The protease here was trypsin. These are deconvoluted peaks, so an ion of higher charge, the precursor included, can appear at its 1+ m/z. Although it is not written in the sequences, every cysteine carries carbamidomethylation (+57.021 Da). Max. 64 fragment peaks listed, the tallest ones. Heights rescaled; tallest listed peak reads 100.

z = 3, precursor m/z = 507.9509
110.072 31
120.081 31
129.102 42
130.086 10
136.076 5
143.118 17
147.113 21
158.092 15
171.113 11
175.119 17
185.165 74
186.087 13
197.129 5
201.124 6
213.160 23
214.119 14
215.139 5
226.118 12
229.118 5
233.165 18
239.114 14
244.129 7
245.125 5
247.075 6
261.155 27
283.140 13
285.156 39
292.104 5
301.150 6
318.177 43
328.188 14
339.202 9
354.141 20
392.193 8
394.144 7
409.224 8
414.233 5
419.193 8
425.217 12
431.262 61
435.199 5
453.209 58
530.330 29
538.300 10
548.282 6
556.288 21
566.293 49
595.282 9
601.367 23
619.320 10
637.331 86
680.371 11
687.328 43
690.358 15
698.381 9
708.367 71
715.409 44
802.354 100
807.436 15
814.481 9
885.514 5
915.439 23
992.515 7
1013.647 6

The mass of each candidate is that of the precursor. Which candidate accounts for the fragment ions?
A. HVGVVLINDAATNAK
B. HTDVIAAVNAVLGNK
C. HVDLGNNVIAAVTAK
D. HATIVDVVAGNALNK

Candidate B, HTDVIAAVNAVLGNK. The number of matched b and y ions is 1 for A, 17 for B, 2 for C and 4 for D.

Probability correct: 0.99
Identified fragments: 147.11: y1, 261.16: y2, 318.18: y3, 431.26: y4, 530.33: y5, 601.37: y6, 715.41: y7, 814.48: y8, 885.51: y9, 239.11: b2, 354.14: b3, 453.21: b4, 566.29: b5, 637.33: b6, 708.37: b7, 807.44: b8, 992.52: b10, 129.10: y1-H2O, 130.09: y1-NH3, 244.13: y2-NH3, 301.15: y3-NH3, 414.23: y4-NH3, 698.38: y7-NH3, 435.20: b4-H2O, 548.28: b5-H2O, 619.32: b6-H2O, 690.36: b7-H2O, 425.22: a4, 538.30: a5, 680.37: a7, 143.12: int. AV-CO, 158.09: int. NA-CO, 171.11: int. AV, 185.17: int. VI-CO, 186.09: int. NA, 213.16: int. VI, 214.12: int. VN, 285.16: int. AVN, 328.19: int. DVI, 110.07: H immonium